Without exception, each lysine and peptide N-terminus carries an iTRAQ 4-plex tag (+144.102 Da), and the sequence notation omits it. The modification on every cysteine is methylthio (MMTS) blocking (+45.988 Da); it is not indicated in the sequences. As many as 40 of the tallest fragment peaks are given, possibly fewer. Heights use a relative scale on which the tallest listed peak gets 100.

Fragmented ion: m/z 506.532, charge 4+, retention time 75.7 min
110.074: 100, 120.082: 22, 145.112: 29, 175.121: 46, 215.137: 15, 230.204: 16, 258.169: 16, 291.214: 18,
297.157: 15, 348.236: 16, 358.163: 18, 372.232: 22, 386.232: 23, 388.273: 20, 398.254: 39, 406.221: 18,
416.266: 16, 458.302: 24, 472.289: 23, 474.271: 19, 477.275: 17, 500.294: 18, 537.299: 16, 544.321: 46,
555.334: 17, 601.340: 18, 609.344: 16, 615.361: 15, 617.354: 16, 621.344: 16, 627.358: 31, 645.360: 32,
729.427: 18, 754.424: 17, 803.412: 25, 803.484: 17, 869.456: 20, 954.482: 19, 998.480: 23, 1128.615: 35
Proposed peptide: LGTQTHLIEDAQQLRR
Estimated confidence: probable
Close rivals: nothing close
Elemental formula: C83[13C]3H147N28[15N]O27
Calculated mass: 2022.1092 Da
Bonds covered: 7 of 15
Species: Acidithiobacillus ferrooxidans
Measured neutral mass: 2022.099 Da
Residues whose order the peaks leave open: L1-T3, I8-D10, A11-R15
What each peak is:
110.074: 100 imm. H, 120.082: 22 ?, 145.112: 29 ?, 175.121: 46 y1, 215.137: 15 ?, 230.204: 16 ?, 258.169: 16 ?, 291.214: 18 ?,
297.157: 15 ?, 348.236: 16 ?, 358.163: 18 int(IED), 372.232: 22 ?, 386.232: 23 y6 2+, 388.273: 20 a3, 398.254: 39 b3-H2O, 406.221: 18 ?,
416.266: 16 b3, 458.302: 24 ?, 472.289: 23 ?, 474.271: 19 ?, 477.275: 17 ?, 500.294: 18 ?, 537.299: 16 ?, 544.321: 46 b4,
555.334: 17 y4-NH3, 601.340: 18 ?, 609.344: 16 ?, 615.361: 15 ?, 617.354: 16 ?, 621.344: 16 y10 2+, 627.358: 31 b5-H2O, 645.360: 32 b5,
729.427: 18 ?, 754.424: 17 y6-NH3, 803.412: 25 ?, 803.484: 17 ?, 869.456: 20 y7-NH3, 954.482: 19 ?, 998.480: 23 ?, 1128.615: 35 y9

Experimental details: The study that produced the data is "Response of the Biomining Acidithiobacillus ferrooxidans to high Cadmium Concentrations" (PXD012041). Biological source: Acidithiobacillus ferrooxidans ATCC 53993. The study asks how the biomining acidophile Acidithiobacillus ferrooxidans ATCC 53993 copes with high cadmium concentrations. Cells grown without cadmium, cells adapted to 100 mM CdSO4 and cells given a 60 min shock in 75 mM CdSO4 were compared by iTRAQ 4-plex quantitative proteomics. The three labelled samples were pooled into one mix, which was injected three times as technical replicates. Experimental condition: strain: ATCC 53993; material: cells; itraq mix: control (114), adapted to 100 mM CdSO4 (115), 60 min shock in 75 mM CdSO4 (116). Cleavage enzyme: trypsin. Note that the instrument was TripleTOF 5600.